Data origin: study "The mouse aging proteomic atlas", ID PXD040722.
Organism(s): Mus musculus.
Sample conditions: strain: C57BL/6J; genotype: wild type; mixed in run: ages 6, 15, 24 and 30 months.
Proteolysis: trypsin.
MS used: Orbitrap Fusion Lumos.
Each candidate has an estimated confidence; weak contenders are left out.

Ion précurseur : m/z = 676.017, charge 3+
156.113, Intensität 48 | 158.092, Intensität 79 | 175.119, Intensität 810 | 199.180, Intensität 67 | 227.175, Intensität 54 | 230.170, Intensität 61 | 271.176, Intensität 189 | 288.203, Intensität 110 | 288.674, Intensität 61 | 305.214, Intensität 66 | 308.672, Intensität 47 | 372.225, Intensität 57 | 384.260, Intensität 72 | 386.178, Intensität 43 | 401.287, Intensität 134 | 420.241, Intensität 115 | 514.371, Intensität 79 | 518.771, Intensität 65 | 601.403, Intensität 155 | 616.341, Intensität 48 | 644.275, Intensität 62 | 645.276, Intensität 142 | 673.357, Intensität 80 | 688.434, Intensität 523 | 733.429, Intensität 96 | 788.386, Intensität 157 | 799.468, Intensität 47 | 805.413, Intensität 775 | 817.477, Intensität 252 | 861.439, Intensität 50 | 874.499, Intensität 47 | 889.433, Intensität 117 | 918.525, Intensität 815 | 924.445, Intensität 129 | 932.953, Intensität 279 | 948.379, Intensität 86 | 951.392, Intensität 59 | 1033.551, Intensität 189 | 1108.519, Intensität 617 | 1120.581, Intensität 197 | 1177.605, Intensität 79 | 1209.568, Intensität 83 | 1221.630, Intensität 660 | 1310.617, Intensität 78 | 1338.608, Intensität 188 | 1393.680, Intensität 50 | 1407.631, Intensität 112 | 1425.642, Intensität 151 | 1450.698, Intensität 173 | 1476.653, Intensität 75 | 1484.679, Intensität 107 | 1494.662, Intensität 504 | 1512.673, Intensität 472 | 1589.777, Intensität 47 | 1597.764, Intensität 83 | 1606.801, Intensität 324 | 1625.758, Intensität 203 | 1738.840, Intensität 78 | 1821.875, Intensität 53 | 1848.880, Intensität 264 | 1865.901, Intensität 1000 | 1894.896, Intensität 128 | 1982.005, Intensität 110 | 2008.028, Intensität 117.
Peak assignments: 158.092 y1-NH3 | 175.119 y1 | 199.180 int(II-CO) | 227.175 int(II) | 271.176 y2-NH3 | 288.203 y2 | 288.674 b2++ | 305.214 tag ion | 308.672 b3-NH3++ | 384.260 y3-NH3 | 386.178 int(RGGD) | 401.287 y3 | 420.241 b1 | 514.371 y4 | 601.403 y5 | 616.341 b3-NH3 | 673.357 b4-NH3 | 688.434 y6 | 788.386 b5-NH3 | 799.468 y7-H2O | 805.413 b5 | 817.477 y7 | 889.433 b6-NH3 | 918.525 y8 | 1033.551 y9 | 1108.519 b8 | 1120.581 y10 | 1209.568 b9 | 1221.630 y11 | 1310.617 a10 | 1338.608 b10 | 1393.680 y13 | 1407.631 b11-H2O | 1425.642 b11 | 1450.698 y14 | 1484.679 a12 | 1494.662 b12-H2O | 1512.673 b12 | 1589.777 y15-NH3 | 1597.764 a13 | 1606.801 y15 | 1625.758 b13 | 1738.840 b14
Rank 1: [TMTpro]-DRGGDTSDTESSIIIR (prob. 99%)
Formula: C76[13C]7H141N23[15N]2O33; Theoretical neutral mass: 2025.0299 Da; Share of listed intensity explained: 75%; Protein match: Nuclear autoantigen Sp-100 (Sp100, O35892); Location: 308-323; Order not fixed by the main ion series: G4-D5